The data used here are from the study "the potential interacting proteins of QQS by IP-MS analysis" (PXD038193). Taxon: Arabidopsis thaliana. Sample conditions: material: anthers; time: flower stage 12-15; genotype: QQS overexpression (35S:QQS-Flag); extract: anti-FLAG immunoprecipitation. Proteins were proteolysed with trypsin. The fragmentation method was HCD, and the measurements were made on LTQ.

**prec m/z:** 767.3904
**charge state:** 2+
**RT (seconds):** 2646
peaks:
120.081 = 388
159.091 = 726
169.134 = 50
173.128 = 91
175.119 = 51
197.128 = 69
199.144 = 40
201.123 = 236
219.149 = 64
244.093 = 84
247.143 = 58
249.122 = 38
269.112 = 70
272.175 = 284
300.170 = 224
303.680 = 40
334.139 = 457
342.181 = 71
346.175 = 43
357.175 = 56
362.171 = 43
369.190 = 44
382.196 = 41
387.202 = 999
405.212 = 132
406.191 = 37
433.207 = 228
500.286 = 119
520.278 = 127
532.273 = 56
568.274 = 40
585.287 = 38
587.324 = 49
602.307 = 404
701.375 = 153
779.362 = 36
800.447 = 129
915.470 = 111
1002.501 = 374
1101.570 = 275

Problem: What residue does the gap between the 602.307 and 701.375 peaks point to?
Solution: A residue mass of 99.068, that of valine (V), matches the observed gap of 99.068.

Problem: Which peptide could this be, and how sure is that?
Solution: ADFVVSDVVPVAC[Carbamidomethyl]R
Reliability: very high, 99%
Next best: none

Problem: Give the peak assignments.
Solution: {"Imm-F": 120.081, "int. VP-CO": 169.134, "y1+": 175.119, "int. VP": 197.128, "int. VV": 199.144, "int. FV-CO": 219.149, "int. FV": 247.143, "b3+": 334.139, "int. DFV": 362.171, "a4+": 405.212, "b4+": 433.207, "b5+": 532.273, "y5+": 602.307, "y6+": 701.375, "y7+": 800.447, "y8+": 915.470, "y9+": 1002.501, "y10+": 1101.570}